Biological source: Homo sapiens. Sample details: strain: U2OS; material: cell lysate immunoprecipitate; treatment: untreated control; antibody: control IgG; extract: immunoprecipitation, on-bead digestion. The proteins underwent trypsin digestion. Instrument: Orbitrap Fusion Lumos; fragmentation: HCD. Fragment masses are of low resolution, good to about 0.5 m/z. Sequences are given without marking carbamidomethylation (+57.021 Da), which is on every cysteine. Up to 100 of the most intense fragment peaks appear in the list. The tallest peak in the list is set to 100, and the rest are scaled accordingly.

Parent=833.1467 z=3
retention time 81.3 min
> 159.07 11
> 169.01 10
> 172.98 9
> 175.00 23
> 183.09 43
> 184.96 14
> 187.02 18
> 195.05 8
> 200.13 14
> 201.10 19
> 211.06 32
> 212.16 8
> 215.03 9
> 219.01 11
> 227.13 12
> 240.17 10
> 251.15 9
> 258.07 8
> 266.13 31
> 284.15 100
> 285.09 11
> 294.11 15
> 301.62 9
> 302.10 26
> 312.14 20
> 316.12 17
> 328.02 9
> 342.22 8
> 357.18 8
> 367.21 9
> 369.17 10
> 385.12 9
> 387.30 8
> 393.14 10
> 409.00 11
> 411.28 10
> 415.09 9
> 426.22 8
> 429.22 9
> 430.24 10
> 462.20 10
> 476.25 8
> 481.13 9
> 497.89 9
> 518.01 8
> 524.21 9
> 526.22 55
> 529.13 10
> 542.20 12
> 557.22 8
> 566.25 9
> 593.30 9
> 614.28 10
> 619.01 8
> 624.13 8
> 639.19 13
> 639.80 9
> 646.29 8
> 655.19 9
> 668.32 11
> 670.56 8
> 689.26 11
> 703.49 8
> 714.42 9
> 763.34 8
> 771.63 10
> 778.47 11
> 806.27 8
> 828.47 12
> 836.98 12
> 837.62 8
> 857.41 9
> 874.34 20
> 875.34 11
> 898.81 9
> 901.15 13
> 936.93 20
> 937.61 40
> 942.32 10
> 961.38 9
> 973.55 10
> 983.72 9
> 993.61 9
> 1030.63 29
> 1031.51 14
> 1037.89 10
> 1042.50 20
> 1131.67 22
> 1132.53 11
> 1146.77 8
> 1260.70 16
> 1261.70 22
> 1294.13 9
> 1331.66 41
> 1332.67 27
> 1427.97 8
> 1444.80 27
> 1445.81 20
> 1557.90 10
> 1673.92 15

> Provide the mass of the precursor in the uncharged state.
The value is 2496.418 Da, the product of (m/z − 1.00728) and 3.

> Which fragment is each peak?
175.00 y1 | 874.34 y8 | 973.55 y9 | 1030.63 y10 | 1131.67 y11 | 1260.70 y12 | 1331.66 y13 | 1444.80 y14 | 1557.90 y15 | 836.98 y16^2 | 936.93 y18^2 | 993.61 y19^2 | 201.10 b2 | 302.10 b3 | 763.34 b15^2 | 357.18 y3-H2O | 183.09 b2-H2O | 284.15 b3-H2O | 689.26 y6 or y20-H2O^3 | 875.34 y8 M+1 | 1031.51 y10 M+1 | 1132.53 y11 M+1 | 1332.67 y13 M+1 | 1445.81 y14 M+1

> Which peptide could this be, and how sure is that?
LSTLPITVDILAETGVGKTVNSLR
Certainty: 99%
Alternative assignments: -